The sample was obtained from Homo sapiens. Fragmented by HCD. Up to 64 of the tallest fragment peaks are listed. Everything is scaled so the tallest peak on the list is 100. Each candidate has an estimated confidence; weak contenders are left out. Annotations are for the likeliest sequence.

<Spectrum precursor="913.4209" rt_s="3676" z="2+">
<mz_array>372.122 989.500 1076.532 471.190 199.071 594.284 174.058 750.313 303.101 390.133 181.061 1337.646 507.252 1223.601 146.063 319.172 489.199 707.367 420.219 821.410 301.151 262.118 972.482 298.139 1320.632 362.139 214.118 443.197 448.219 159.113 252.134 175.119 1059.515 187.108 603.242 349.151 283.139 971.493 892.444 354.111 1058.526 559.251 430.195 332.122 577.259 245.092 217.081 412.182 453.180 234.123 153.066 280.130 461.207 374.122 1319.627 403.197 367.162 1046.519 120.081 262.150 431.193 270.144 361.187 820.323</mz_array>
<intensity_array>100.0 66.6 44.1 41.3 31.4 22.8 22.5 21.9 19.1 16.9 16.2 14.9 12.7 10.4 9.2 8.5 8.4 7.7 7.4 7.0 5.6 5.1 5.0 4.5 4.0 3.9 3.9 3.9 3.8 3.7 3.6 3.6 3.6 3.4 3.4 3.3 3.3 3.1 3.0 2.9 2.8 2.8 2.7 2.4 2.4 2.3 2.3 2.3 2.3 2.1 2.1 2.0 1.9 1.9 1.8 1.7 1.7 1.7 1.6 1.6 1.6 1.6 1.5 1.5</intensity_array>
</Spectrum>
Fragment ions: 175.119 (y1), 262.150 (y2), 319.172 (y3), 420.219 (y4), 507.252 (y5), 594.284 (y6), 707.367 (y7), 821.410 (y8), 892.444 (y9), 989.500 (y10), 1076.532 (y11), 1223.601 (y12), 1337.646 (y13), 174.058 (b1), 303.101 (b2), 390.133 (b3), 489.199 (b4), 603.242 (b5), 750.313 (b6), 403.197 (y4-NH3), 577.259 (y6-NH3), 971.493 (y10-H2O), 972.482 (y10-NH3), 1058.526 (y11-H2O), 1059.515 (y11-NH3), 1319.627 (y13-H2O), 372.122 (b3-H2O), 471.190 (b4-H2O), 820.323 (b7-NH3), 146.063 (a1), 362.139 (a3), 461.207 (a4), 159.113 (internal-SV-CO), 187.108 (internal-SV), 199.071 (internal-ES-H2O), 214.118 (internal-VN), 217.081 (internal-ES), 234.123 (internal-NF-CO), 262.118 (internal-NF), 283.139 (internal-PAN), 301.151 (internal-SVN), 349.151 (internal-NFS), 361.187 (internal-VNF), 430.195 (internal-ESVN), 448.219 (internal-SVNF), 120.081 (immonium F)
First choice: [Acetyl]-MESVNFSPANLSSTGSR (0.99)
Modified residues: acetylation on the N-terminus
Molecular formula: C75H120N22O29S
Theoretical neutral mass: 1824.8312 Da
Mass error: -2.2 ppm
Share of listed intensity explained: 90%
Bond coverage: 16 of 16
From protein: HAUS augmin-like complex subunit 1 (HAUS1, Q96CS2)
Observed mass: 1824.827 Da